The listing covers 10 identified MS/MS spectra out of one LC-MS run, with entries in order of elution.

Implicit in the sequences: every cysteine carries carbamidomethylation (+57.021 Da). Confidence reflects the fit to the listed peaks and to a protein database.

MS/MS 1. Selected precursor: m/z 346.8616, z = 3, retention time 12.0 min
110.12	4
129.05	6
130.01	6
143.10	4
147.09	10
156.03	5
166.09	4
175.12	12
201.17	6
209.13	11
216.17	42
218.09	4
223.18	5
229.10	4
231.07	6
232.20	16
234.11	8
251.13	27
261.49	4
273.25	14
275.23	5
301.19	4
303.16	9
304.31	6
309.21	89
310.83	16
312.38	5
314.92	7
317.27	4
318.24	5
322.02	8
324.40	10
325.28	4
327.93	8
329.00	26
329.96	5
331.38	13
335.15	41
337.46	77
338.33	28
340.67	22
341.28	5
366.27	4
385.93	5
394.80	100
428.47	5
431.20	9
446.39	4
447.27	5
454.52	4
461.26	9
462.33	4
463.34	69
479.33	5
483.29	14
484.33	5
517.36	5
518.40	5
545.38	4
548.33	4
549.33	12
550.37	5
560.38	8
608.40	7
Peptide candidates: {"LHDLEGAKR": "high"}
Theoretical neutral mass: 1037.5618 Da | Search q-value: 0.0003
Marked peaks:
175.12,y_1
303.16,y_2
431.20,y_4
216.17,y_4^2+
560.38,y_5
337.46,y_6^2+
394.80,y_7^2+
463.34,y_8^2+
309.21,y_8^3+
251.13,b_2
366.27,b_3
479.33,b_4
608.40,b_5
461.26,b_4-H2O
324.40,b_6-H2O^2+
110.12,H immonium

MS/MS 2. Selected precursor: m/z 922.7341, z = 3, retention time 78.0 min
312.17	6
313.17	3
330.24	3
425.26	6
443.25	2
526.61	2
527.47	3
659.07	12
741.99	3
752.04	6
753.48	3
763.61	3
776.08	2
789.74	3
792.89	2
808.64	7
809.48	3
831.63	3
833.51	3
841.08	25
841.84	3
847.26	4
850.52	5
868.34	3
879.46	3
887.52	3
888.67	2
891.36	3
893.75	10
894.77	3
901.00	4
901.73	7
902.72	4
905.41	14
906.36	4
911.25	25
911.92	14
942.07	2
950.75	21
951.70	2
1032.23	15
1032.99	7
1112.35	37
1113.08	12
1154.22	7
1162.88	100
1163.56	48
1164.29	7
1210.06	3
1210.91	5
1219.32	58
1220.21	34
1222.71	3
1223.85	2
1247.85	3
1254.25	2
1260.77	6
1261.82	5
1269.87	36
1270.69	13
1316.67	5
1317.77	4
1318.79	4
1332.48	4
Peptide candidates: {"NNTLTCYNGIIADGCGECPACHLR": "high"}
Theoretical neutral mass: 2765.1778 Da | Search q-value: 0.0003
Marked peaks:
753.48,y_6
1316.67,y_11
752.04,y_13^2+
808.64,y_14^2+
893.75,y_16^2+
950.75,y_17^2+
1032.23,y_18^2+
1112.35,y_19^2+
1162.88,y_20^2+
1219.32,y_21^2+
1269.87,y_22^2+
330.24,b_3
443.25,b_4
312.17,b_3-H2O
659.07,y_11^2+ or b_12-H2O^2+
841.08,y_22-H2O^3+ or y_22-NH3^3+
1317.77,y_11 iso1

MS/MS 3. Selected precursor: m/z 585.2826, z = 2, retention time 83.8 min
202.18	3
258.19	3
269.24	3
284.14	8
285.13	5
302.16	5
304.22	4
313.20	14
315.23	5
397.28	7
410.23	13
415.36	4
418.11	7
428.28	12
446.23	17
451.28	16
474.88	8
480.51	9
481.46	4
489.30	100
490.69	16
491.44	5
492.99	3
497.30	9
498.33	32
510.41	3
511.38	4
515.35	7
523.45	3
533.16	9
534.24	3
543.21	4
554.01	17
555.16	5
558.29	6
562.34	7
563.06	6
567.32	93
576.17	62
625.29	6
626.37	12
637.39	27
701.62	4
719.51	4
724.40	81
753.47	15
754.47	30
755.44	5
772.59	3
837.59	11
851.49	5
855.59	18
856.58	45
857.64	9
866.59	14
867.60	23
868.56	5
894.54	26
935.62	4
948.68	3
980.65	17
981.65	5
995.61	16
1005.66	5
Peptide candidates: {"SSTGLSWFER": "high"}
Theoretical neutral mass: 1168.5513 Da | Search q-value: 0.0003
Marked peaks:
304.22,y_2
451.28,y_3
637.39,y_4
724.40,y_5
837.59,y_6
894.54,y_7
995.61,y_8
498.33,y_8^2+
446.23,b_5
719.51,b_7
866.59,b_8
489.30,y_8-H2O^2+
258.19,b_3-H2O
315.23,b_4-H2O
428.28,b_5-H2O
515.35,b_6-H2O
576.17,precursor-H2O^2+

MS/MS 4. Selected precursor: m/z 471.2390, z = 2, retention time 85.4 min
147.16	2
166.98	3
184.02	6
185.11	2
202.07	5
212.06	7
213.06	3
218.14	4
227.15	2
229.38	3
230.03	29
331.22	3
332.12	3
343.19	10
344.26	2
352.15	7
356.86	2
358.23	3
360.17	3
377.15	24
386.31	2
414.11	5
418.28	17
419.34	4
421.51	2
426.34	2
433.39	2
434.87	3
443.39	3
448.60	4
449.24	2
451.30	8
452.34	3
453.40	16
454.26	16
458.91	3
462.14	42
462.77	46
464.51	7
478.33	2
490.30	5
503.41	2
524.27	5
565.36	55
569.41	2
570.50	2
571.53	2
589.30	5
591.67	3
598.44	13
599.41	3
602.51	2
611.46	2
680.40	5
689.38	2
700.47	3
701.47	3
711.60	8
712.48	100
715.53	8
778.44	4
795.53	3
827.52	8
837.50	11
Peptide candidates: {"NDFFSLAK": "high"}
Theoretical neutral mass: 940.4654 Da | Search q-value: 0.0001
Marked peaks:
147.16,y_1
218.14,y_2
331.22,y_3
418.28,y_4
565.36,y_5
712.48,y_6
827.52,y_7
230.03,b_2
377.15,b_3
524.27,b_4
795.53,b_7
212.06,b_2-H2O
360.17,b_3-NH3
778.44,b_7-NH3
202.07,a_2
462.14,precursor-H2O^2+
419.34,y_4 iso1

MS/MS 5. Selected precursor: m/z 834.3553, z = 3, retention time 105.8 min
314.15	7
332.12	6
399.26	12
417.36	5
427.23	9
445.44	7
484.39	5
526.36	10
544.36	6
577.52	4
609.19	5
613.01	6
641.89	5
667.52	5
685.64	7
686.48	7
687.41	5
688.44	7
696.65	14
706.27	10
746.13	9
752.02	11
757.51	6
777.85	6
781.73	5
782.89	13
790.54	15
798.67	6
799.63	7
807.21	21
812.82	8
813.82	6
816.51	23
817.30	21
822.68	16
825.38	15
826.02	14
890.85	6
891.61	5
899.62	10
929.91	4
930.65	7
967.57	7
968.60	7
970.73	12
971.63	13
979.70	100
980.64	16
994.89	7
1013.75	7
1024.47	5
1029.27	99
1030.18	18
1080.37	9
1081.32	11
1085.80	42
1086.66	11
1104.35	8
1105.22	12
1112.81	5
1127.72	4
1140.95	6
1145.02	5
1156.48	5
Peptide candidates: {"[Acetyl]-MGTIVCQDCNEAIHYFEDEK": "fairly high"}
Theoretical neutral mass: 2500.0345 Da | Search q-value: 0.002
Marked peaks:
967.57,y_7
1080.37,y_8
777.85,y_12^2+
899.62,y_14^2+
979.70,y_15^2+
1029.27,y_16^2+
1085.80,y_17^2+
332.12,b_3
544.36,b_5
314.15,b_3-H2O
427.23,b_4-H2O
526.36,b_5-H2O
1104.35,b_18-H2O^2+

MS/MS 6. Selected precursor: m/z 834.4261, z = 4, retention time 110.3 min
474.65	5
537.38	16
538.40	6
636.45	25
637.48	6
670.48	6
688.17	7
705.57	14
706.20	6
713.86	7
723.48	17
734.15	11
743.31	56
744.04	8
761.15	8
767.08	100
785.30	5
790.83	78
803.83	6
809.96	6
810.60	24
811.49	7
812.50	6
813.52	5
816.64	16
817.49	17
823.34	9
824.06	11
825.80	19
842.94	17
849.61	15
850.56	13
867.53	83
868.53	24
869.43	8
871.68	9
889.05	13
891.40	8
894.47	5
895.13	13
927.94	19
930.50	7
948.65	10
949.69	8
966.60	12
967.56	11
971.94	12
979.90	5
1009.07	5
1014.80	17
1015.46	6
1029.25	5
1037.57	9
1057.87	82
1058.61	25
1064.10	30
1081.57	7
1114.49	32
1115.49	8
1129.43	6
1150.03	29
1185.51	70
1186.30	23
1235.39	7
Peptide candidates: {"IGNYVVEKPFILGHECAGEIAAVGSSVDQFK": "fairly high"}
Theoretical neutral mass: 3333.6704 Da | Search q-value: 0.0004
Marked peaks:
537.38,y_4
636.45,y_5
723.48,y_6
810.60,y_7
867.53,y_8
966.60,y_9
1037.57,y_10
1057.87,b_19^2+
1114.49,b_20^2+
743.31,b_20^3+
1150.03,b_21^2+
767.08,b_21^3+
1185.51,b_22^2+
790.83,b_22^3+
871.68,b_25^3+
1014.80,b_29^3+
948.65,y_9-H2O
538.40,y_4 iso1
637.48,y_5 iso1
811.49,y_7 iso1
868.53,y_8 iso1

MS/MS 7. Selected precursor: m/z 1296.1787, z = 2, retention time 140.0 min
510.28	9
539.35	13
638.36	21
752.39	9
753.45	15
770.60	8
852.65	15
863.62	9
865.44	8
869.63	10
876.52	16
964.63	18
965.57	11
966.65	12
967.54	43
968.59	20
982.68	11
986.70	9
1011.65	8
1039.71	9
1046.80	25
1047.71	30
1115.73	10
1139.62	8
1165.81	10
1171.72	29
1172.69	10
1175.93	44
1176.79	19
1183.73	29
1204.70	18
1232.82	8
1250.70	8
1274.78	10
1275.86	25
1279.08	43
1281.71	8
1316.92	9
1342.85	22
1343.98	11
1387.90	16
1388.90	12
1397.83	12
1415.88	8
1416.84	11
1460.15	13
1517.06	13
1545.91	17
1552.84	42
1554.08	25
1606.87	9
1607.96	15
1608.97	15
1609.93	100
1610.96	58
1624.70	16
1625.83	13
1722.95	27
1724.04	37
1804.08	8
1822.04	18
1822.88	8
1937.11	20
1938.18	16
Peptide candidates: {"QQGELVDVLGPLGNGFPVNEVQPGK": "fairly high"}
Theoretical neutral mass: 2590.3391 Da | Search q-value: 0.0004
Marked peaks:
967.54,y_9
1171.72,y_11
1342.85,y_13
1552.84,y_15
1609.93,y_16
1722.95,y_17
1822.04,y_18
1937.11,y_19
1139.62,y_22^2+
770.60,b_7
869.63,b_8
982.68,b_9
1039.71,b_10
510.28,y_5-H2O
539.35,b_5-NH3
638.36,b_6-NH3
752.39,b_7-H2O
964.63,b_9-H2O
1606.87,b_16-H2O
1607.96,b_16-NH3
1011.65,a_10
753.45,b_7-NH3 or y_7-H2O
968.59,y_9 iso1
1172.69,y_11 iso1
1343.98,y_13 iso1
1608.97,b_16-NH3 iso1
1610.96,y_16 iso1
1822.88,y_18 iso1
1938.18,y_19 iso1

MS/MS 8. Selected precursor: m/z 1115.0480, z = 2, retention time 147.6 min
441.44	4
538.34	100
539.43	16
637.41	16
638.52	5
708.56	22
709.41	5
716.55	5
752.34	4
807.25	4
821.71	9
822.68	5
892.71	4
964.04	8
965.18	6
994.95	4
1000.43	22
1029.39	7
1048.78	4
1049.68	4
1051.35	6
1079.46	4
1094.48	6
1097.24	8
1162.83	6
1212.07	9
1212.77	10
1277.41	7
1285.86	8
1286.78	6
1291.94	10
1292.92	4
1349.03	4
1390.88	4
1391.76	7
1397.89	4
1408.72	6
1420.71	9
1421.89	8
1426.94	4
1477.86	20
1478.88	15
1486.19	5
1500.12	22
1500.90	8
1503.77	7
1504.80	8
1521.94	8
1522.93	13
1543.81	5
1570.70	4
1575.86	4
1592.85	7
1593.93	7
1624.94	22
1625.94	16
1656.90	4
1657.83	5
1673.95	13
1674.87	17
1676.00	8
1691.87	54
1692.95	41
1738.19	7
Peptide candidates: {"ESSGMIFGEENNLIAVPFFK": "high"}
Theoretical neutral mass: 2228.0824 Da | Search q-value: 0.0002
Marked peaks:
441.44,y_3
538.34,y_4
637.41,y_5
708.56,y_6
821.71,y_7
1048.78,y_9
1162.83,y_10
1291.94,y_11
1420.71,y_12
1477.86,y_13
1624.94,y_14
752.34,b_7
1408.72,b_13
1592.85,b_15
1691.87,b_16
1391.76,b_13-NH3
1503.77,b_14-H2O
1504.80,b_14-NH3
1575.86,b_15-NH3
1673.95,b_16-H2O
1674.87,b_16-NH3
539.43,y_4 iso1
638.52,y_5 iso1
709.41,y_6 iso1
822.68,y_7 iso1
1292.92,y_11 iso1
1421.89,y_12 iso1
1478.88,y_13 iso1
1593.93,b_15 iso1
1625.94,y_14 iso1
1676.00,b_16-NH3 iso1
1692.95,b_16 iso1

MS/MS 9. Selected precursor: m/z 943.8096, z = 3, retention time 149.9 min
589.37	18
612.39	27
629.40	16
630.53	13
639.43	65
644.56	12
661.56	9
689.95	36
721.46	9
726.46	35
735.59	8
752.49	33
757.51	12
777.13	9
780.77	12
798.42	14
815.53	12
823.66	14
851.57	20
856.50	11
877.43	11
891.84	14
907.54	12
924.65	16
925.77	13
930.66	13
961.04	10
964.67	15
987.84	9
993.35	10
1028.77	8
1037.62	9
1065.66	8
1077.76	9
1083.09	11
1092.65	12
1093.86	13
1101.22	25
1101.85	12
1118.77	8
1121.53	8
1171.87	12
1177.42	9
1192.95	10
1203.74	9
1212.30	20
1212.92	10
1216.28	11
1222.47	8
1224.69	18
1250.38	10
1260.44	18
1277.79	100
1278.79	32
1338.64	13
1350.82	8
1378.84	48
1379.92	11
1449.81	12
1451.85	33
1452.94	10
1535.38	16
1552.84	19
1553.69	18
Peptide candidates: {"AMANAGISVDFFNITPSEIVYTVAGNK": "high"}
Theoretical neutral mass: 2828.4055 Da | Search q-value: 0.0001
Marked peaks:
589.37,y_6
752.49,y_7
851.57,y_8
964.67,y_9
1277.79,y_12
639.43,y_12^2+
1378.84,y_13
689.95,y_13^2+
1101.22,y_20^2+
629.40,b_7
815.53,b_9
930.66,b_10
1224.69,b_12
1338.64,b_13
1451.85,b_14
726.46,b_14^2+
1552.84,b_15
777.13,b_15^2+
1171.87,b_22^2+
735.59,y_7-NH3
612.39,b_7-NH3
924.65,b_18-H2O^2+
1212.30,b_23-H2O^2+
1452.94,b_14 iso1
1553.69,b_15 iso1

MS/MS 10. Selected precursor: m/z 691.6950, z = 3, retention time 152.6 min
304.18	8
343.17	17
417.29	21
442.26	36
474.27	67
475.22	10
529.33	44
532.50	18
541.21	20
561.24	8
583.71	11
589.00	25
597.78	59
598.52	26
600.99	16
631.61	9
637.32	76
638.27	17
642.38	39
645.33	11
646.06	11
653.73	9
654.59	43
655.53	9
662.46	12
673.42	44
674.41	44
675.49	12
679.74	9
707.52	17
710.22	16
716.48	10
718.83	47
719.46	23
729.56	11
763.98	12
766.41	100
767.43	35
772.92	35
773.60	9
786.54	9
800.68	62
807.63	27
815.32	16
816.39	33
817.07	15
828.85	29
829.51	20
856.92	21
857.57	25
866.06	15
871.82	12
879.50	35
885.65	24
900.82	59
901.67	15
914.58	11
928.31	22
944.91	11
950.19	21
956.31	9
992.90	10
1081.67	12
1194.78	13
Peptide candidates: {"MSIIEHLEQLLEYGLER": "high"}
Theoretical neutral mass: 2072.0612 Da | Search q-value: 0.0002
Marked peaks:
304.18,y_2
417.29,y_3
474.27,y_4
637.32,y_5
766.41,y_6
879.50,y_7
561.24,y_9^2+
815.32,y_13^2+
871.82,y_14^2+
928.31,y_15^2+
1081.67,b_9
541.21,b_9^2+
1194.78,b_10
597.78,b_10^2+
654.59,b_11^2+
718.83,b_12^2+
800.68,b_13^2+
828.85,b_14^2+
885.65,b_15^2+
950.19,b_16^2+
532.50,b_9-H2O^2+
589.00,b_10-H2O^2+
475.22,y_4 iso1
638.27,y_5 iso1
767.43,y_6 iso1

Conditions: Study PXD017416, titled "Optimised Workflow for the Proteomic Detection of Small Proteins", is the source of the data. The sample analysed here came from Bacillus subtilis subsp. subtilis str. 168. The digestion used trypsin. The spectra were recorded with CID fragmentation. Fragments were measured at unit resolution, so match them within 0.5 m/z.